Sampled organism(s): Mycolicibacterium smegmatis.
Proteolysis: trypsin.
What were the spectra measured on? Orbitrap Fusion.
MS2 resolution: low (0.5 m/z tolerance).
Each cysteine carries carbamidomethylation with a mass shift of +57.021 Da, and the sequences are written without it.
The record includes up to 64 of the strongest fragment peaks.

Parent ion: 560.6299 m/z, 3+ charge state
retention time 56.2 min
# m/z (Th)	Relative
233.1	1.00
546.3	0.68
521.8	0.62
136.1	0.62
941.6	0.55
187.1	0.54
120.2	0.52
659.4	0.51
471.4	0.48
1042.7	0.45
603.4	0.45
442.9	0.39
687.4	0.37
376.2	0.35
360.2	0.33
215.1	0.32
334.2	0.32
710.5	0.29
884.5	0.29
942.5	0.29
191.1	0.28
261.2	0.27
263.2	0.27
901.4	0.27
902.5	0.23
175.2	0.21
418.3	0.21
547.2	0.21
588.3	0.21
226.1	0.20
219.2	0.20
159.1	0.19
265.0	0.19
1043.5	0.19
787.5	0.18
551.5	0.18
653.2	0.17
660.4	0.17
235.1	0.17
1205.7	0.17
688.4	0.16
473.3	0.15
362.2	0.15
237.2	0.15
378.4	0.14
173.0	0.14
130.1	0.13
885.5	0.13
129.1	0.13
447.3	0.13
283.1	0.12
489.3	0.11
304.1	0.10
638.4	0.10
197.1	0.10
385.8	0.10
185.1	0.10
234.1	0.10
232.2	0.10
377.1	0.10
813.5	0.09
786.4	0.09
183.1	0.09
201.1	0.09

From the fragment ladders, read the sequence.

Converting the precursor at m/z 560.6299 (3+) to neutral mass gives 1678.868 Da.

y series | from C-terminus | start H2O + H+ (19.018):
y 360.2: +341.2 = an unread stretch
y 489.3: +129.1 = E
y 546.3: +57.0 = G
y 659.4: +113.1 = L/I
y 787.5: +128.1 = K/Q
y 884.5: +97.0 = P
y 941.6: +57.1 = G
y 1042.7: +101.1 = T
y 1205.7: +163.0 = Y
Mass difference, last y ion to MH+: 474.2 = an unread stretch

Starting from a proton (1.007), the b series reads from the N-terminus:
b2 261.2: +260.2 = perhaps E + M, or F + L/I, or L/I + M(+15.99), or P + Y (order unknown)
b3 376.2: +115.0 = D
b5 638.4: +262.2 = perhaps D + F, or D + M(+15.99), or M + M, or V + Y (order unknown)

Given the precursor mass, the b ion at 376.2 and the y ion at 1205.7 break bonds that are 99.0 apart: V

Sequence with mass gaps: <260.2>DVYTGP(K/Q)LGE<341.2>. Any L could be I.

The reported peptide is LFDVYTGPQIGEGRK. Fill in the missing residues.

- LF: calculated 260.152, observed 260.2
- GRK: calculated 341.218, observed 341.2
Whole peptide: calculated 1678.868 Da, measured 1678.868.

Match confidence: secure, 99%
Ions assigned:
  120.2 imm F
  129.1 y1-H2O
  130.1 y1-NH3
  136.1 imm Y
  233.1 a2
  261.2 b2
  263.2 y7^3
  360.2 y3
  376.2 b3
  377.1 b3 13C
  442.9 y8^2
  447.3 b8^2 or a4
  471.4 y9^2
  489.3 y4
  521.8 y10^2
  546.3 y5
  547.2 y5 13C
  603.4 y11^2
  638.4 b5
  653.2 y12^2
  659.4 y6
  660.4 y6 13C
  710.5 y13^2
  787.5 y7
  884.5 y8
  885.5 y8 13C
  941.6 y9
  942.5 y9 13C
  1042.7 y10
  1043.5 y10 13C
  1205.7 y11